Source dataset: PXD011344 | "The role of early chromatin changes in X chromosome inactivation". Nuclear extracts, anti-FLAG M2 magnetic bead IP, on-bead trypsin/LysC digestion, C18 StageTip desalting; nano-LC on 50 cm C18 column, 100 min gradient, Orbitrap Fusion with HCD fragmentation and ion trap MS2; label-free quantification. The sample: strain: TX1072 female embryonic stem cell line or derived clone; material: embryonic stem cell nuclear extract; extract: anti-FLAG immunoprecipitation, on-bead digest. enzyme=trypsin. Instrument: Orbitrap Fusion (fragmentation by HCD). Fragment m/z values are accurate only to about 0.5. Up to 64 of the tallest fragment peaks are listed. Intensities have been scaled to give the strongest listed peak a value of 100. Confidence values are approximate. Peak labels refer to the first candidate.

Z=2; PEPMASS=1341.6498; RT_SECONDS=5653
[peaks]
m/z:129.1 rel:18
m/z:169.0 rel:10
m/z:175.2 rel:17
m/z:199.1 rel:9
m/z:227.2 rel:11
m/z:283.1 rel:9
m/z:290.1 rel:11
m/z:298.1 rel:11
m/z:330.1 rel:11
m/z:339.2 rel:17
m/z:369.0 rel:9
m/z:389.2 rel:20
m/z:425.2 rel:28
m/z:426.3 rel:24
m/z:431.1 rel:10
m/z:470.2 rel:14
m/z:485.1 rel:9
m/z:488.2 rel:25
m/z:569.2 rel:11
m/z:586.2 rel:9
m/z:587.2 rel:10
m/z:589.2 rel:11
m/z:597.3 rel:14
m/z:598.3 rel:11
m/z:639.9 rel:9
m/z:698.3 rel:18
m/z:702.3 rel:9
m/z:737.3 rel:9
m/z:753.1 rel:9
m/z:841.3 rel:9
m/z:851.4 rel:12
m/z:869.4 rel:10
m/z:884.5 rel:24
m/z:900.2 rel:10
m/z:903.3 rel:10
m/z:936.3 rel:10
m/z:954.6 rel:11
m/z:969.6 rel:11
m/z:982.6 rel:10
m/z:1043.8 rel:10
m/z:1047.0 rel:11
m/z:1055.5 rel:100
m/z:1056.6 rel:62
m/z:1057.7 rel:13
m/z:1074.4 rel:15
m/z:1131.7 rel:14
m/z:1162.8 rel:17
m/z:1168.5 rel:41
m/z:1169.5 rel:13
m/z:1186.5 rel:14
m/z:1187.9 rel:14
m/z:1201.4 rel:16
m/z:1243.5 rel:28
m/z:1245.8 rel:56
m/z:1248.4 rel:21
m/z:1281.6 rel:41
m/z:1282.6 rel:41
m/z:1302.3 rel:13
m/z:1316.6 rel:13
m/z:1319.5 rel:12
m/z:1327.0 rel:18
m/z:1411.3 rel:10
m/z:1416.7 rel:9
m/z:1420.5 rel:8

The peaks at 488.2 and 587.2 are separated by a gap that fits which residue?
Spacing 99.0 -> valine (V), residue mass 99.1.

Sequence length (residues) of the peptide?
It contains 25 residues.

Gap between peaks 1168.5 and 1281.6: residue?
The peaks are 113.1 apart, matching leucine or isoleucine (L/I) with residue mass 113.1.

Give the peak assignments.
175.2 [y1], 199.1 [b2], 339.2 [b4-18], 425.2 [y3], 470.2 [b5-18], 488.2 [b5], 587.2 [b6], 597.3 [y5], 698.3 [y6], 884.5 [y7 or b9-17], 1055.5 [y9], 1056.6 [y9 isotope], 1131.7 [b11], 1168.5 [y10], 1169.5 [y10 isotope], 1281.6 [y11], 1282.6 [y11 isotope]

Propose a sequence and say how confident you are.
VVSAMVNSLDDNGVLIGNWTGDYSR
Confidence: very strong
Alternative assignments: none found

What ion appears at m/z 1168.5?
That peak, m/z 1168.5, is y10: the last 10 residues (IGNWTGDYSR), charge 1+.

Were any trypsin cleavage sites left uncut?
Zero.

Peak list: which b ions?
b2, b5, b6 and b11.